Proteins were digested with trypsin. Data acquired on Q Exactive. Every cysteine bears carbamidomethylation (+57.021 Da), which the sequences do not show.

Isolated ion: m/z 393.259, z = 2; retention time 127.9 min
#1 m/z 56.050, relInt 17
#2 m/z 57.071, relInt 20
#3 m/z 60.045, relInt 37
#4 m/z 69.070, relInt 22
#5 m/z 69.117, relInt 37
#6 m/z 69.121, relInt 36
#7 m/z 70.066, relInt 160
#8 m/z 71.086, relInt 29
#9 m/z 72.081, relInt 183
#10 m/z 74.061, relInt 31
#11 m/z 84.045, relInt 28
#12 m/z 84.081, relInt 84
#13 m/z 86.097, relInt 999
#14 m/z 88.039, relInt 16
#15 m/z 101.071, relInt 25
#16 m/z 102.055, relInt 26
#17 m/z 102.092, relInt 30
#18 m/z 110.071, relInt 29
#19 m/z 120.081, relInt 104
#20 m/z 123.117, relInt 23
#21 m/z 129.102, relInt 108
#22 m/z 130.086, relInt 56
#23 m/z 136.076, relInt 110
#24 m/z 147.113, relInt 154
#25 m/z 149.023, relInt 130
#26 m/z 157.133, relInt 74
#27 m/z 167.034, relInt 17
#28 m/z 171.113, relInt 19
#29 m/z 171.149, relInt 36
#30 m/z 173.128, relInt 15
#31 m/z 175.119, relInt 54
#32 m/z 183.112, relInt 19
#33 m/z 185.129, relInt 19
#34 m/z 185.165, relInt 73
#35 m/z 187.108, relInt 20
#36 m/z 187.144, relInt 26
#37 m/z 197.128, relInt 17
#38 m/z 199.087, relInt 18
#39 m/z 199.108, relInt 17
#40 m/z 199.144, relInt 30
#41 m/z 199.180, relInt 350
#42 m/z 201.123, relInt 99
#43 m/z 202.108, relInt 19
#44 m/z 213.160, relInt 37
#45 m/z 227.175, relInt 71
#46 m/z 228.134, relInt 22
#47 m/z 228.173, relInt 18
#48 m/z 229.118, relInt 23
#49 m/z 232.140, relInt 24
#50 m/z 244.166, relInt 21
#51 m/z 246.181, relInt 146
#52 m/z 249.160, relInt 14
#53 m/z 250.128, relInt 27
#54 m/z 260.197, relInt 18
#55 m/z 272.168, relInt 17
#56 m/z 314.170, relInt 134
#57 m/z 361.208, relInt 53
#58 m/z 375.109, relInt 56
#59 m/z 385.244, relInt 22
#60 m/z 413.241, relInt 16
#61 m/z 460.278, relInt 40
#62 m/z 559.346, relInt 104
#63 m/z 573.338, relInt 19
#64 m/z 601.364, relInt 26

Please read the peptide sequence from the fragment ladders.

Converting the precursor at m/z 393.259 (2+) to neutral mass gives 784.503 Da.

From a start of water plus a proton (19.018), the y ions read from the C-terminal end:
y1 147.113: +128.095 = K
y2 246.181: +99.068 = V
y3 361.208: +115.027 = D
y4 460.278: +99.070 = V
y5 559.346: +99.068 = V
Step from the final y ion to the whole peptide (MH+): 226.16 = perhaps L/I + L/I

Together the steps give <gap 226.16>VVDVK, with each open stretch written as its mass.

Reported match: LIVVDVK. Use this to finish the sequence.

LI accounts for the 226.16 gap (calc. 226.168).
Its calculated mass is 784.506 Da, and the precursor gives 784.503.

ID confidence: 0.98
Assigned peaks:
imm V	72.08
imm K-NH3	84.08
imm L/I	86.10
imm D	88.04
y(1)-H2O+	129.10
y(1)-NH3+	130.09
y(1)+	147.11
int. VV-CO	171.15
int. IV-CO	185.17
int. VV	199.14
a(2)+	199.18
int. IV	213.16
b(2)+	227.18
y(2)+	246.18
int. VVD	314.17
y(3)+	361.21
int. VVDV	413.24
y(4)+	460.28
y(5)+	559.35